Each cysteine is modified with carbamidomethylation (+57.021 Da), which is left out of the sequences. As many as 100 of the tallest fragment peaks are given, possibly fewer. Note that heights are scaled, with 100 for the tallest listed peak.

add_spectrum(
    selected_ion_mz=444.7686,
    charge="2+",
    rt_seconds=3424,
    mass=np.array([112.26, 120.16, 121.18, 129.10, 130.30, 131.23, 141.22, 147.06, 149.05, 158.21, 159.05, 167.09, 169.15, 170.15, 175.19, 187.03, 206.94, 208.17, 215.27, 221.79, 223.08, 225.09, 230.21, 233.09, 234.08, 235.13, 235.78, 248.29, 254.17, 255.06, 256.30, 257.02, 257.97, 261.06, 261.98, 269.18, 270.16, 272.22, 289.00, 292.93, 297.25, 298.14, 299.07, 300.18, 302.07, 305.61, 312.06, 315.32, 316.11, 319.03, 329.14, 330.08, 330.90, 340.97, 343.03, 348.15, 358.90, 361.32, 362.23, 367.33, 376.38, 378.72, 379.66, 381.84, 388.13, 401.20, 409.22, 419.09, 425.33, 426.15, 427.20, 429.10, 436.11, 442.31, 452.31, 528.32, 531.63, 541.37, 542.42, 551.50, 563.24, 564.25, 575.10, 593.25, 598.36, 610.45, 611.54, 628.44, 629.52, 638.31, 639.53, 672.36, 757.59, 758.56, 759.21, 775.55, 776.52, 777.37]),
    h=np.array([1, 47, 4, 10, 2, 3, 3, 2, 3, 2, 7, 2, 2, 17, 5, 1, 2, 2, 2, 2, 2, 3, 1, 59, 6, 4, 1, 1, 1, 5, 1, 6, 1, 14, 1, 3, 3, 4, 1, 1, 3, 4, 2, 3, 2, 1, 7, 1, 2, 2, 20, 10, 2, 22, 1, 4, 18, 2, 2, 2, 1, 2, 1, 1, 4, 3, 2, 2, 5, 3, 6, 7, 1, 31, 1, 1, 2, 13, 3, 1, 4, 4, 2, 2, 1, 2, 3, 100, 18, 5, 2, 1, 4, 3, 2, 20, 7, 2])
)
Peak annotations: [(175.19, "y1 +R"), (272.22, "y2 +P"), (329.14, "y3 +G"), (442.31, "y4 +L"), (541.37, "y5 +V"), (628.44, "y6 +S"), (775.55, "y7 +F"), (261.06, "b2 +LF"), (348.15, "b3 +S"), (158.21, "y1-NH3"), (425.33, "y4-NH3"), (233.09, "a2"), (120.16, "immonium F"), (629.52, "y6 M+1"), (776.52, "y7 M+1")]
First choice: LFSVLGPR, 0.99
Intensity explained: 57%; Backbone bonds with an ion: 7 of 7; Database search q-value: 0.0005; Species: Methylorubrum extorquens; Order taken from the database: none

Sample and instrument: The sample comes from Methylorubrum extorquens PA1. The peptides result from digestion with trypsin. For these measurements the instrument was Orbitrap Fusion and fragmentation was done by HCD. Fragments were measured at unit resolution, so match them within 0.5 m/z.